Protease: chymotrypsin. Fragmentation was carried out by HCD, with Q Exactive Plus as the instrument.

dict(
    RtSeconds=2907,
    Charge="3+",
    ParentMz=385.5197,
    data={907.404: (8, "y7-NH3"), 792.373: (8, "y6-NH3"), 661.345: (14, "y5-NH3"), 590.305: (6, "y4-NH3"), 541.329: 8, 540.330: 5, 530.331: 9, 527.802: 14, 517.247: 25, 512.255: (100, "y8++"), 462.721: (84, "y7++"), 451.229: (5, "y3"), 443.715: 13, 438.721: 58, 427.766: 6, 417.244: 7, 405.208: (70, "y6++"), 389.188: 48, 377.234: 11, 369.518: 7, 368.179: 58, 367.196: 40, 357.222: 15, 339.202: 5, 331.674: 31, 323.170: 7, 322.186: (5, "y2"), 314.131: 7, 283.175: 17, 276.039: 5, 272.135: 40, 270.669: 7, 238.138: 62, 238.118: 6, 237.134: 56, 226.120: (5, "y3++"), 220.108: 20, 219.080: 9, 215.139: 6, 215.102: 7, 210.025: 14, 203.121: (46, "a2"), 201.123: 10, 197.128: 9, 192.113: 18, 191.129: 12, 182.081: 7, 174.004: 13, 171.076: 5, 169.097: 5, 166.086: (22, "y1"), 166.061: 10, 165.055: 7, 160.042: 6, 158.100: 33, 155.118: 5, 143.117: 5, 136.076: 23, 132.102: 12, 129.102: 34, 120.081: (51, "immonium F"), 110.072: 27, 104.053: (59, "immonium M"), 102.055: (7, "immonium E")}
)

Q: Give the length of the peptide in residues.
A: Residue count: 9.

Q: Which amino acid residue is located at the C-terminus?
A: Phenylalanine, i.e. F.

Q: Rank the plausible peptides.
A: MVDMARERF - confident

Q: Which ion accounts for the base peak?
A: You are looking at y8++ at m/z 512.255, which corresponds to the last 8 residues (VDMARERF), charge 2+.

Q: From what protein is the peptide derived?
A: Uncharacterized aarF domain-containing protein kinase 5 (ADCK5, Q3MIX3), residues 455 to 463.

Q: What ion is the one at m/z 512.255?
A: m/z 512.255 is labelled y8++, which refers to the last 8 residues (VDMARERF), charge 2+.

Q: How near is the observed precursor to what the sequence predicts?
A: The theoretical m/z is 385.5197, which gives an error of 0.0 ppm.